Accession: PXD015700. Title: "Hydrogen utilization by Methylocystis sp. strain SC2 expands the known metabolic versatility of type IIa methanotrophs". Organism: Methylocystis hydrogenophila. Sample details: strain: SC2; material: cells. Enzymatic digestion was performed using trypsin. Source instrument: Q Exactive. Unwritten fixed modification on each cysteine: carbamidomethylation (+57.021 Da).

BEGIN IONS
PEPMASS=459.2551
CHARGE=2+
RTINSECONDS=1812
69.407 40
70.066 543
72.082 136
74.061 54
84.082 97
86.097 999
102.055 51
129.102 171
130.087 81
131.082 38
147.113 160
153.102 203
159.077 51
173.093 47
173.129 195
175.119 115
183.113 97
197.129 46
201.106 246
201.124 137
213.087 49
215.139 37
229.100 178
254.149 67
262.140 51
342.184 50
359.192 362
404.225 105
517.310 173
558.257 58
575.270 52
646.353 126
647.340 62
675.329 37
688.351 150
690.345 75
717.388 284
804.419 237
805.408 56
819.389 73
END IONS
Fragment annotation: 175.12 [y1 +R], 404.23 [y3 +TQ], 517.31 [y4 +L], 646.35 [y5 +E], 717.39 [y6 +A], 804.42 [y7 +S], 201.12 [b2 +LS], 183.11 [b2-H2O], 254.15 [b3-H2O], 173.13 [a2], 131.08 [int SA-CO], 159.08 [int SA], 197.13 [int LT-H2O], 215.14 [int LT], 74.06 [immonium T], 86.10 [immonium L/I], 102.06 [immonium E]
Peptide call: LSAELTQR [0.99]
PTMs: none; Monoisotopic mass: 916.4978 Da; Precursor error: -2.3 ppm; Explained intensity: 49%; Neutral mass: 916.496 Da; Order not shown by the fragments: T6-Q7